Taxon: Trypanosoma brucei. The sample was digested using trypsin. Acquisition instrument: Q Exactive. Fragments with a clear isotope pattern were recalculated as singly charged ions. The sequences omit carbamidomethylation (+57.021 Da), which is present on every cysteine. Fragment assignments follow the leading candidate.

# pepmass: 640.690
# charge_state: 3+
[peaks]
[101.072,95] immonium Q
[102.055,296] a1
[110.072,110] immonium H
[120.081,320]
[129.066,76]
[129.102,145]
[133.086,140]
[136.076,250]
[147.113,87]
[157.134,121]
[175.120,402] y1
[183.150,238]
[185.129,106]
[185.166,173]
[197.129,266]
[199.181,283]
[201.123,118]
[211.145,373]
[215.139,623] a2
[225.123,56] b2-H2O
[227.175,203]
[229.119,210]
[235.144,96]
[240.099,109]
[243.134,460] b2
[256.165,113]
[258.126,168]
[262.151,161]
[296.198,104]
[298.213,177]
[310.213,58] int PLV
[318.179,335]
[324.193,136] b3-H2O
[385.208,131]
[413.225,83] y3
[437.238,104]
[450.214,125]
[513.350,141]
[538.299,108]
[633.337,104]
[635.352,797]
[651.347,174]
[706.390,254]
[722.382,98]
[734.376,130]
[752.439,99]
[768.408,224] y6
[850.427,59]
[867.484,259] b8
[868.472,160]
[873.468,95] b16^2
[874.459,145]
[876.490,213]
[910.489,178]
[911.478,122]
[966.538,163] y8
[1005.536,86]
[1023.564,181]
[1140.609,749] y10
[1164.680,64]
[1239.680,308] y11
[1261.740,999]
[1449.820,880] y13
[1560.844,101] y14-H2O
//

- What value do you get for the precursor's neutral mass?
  Applying (m/z − 1.00728) × 3 yields 1919.048 Da.

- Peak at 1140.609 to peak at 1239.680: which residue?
  Subtraction gives 99.071, which matches the residue mass of valine (V) (99.068).

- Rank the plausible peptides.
  ELVEPLVSSVVQNLTHR
Estimated confidence: 99%

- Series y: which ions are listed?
  y1, y3, y6, y8, y10, y11 and y13.

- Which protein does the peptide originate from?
  Coatomer subunit beta (Q9NFU6), residues 130 to 146.

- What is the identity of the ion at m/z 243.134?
  It is b2 at m/z 243.134: the first 2 residues (EL), charge 1+.

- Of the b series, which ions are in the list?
  b2, b8 and b16.